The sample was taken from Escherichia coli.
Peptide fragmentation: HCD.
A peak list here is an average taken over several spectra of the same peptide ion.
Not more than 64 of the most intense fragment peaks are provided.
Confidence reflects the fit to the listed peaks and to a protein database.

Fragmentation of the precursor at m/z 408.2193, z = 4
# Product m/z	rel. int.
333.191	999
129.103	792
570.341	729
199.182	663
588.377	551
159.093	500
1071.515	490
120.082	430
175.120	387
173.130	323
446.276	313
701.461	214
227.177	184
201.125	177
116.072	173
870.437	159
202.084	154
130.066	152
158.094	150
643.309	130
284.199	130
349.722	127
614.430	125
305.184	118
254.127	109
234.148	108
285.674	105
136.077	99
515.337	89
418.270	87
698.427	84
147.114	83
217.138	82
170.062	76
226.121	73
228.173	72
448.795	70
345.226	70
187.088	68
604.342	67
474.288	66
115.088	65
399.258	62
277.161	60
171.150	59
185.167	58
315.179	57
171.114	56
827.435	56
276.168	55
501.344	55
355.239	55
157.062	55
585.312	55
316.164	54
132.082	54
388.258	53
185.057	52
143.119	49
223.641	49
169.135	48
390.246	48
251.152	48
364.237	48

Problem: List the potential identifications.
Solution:
1. SNNIRIEEDLLGTR, secure, 99%

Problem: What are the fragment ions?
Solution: y1 (175.120), y2 (276.168), y3 (333.191), y4 (446.276), y4^2 (223.641), b2 (202.084), b5 (585.312), b7 (827.435), b9 (1071.515), y1-NH3 (158.094), y3-H2O (315.179), y3-NH3 (316.164), b2-NH3 (185.057), internal LLG (284.199)

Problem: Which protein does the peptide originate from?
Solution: Aspartate ammonia-lyase (aspA, P0AC38), residues 2 to 15.

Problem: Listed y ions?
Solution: y1, y2, y3 and y4.

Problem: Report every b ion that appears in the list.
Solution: b2, b5, b7 and b9.

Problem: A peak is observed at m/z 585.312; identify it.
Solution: m/z 585.312 is assigned as b5, that is, the first 5 residues (SNNIR), charge 1+.